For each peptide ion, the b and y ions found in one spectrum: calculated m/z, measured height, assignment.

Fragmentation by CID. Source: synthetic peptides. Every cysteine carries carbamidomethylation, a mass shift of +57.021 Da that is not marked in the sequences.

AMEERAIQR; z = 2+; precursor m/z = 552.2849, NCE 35
175.119 210 y1
203.085 50 b2
303.178 100 y2
322.204 400 y5 2+
332.127 20 b3
386.725 999 y6 2+
416.262 110 y3
451.246 90 y7 2+
461.170 10 b4
487.299 290 y4
516.766 50 y8 2+
617.271 100 b5
643.400 10 y5
688.308 70 b6
801.392 220 b7
901.485 70 y7
929.451 430 b8

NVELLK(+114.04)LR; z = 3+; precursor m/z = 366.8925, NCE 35
175.119 230 y1
214.119 260 b2
265.674 709 y3 2+
288.203 999 y2
322.216 669 y4 2+
343.161 270 b3
378.758 519 y5 2+
406.237 130 b6 2+
443.279 559 y6 2+
456.245 340 b4
462.779 40 b7 2+
492.814 889 y7 2+
530.341 420 y3
569.329 170 b5
643.425 80 y4
756.509 20 y5
811.467 20 b6

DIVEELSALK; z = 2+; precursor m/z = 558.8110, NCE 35
229.118 350 b2
260.197 30 y2
328.187 150 b3
331.234 110 y3
418.266 260 y4
444.755 290 y8 2+
457.229 80 b4
531.350 100 y5
586.272 70 b5
660.393 160 y6
699.356 180 b6
786.388 100 b7
789.435 659 y7
857.425 30 b8
888.504 999 y8
970.509 240 b9

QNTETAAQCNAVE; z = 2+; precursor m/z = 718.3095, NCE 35
247.129 40 y2
318.166 10 y3
432.209 20 y4
473.199 60 b4
574.247 100 b5
592.240 190 y5
645.284 999 b6
791.335 220 y7
844.380 160 b8
862.372 80 y8
963.420 140 y9
1004.410 30 b9
1092.463 10 y10
1118.453 20 b10
1189.490 160 b11
1288.559 30 b12

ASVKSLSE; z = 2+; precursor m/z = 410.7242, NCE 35
148.060 369 y1
159.076 304 b2
235.092 521 y2
258.145 65 b3
331.690 195 y6 2+
337.198 43 b7 2+
348.177 43 y3
375.206 130 y7 2+
386.240 130 b4
435.209 130 y4
473.272 43 b5
563.304 608 y5
586.356 608 b6
662.372 999 y6
673.388 912 b7
749.404 87 y7

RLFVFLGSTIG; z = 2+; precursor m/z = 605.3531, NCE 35
417.261 154 b3
434.225 154 y5
511.295 461 b9 2+
516.329 307 b4
547.309 384 y6
567.837 999 b10 2+
663.398 154 b5
694.377 230 y7
776.482 461 b6
793.445 154 y8
833.503 154 b7
920.535 230 b8
1021.583 692 b9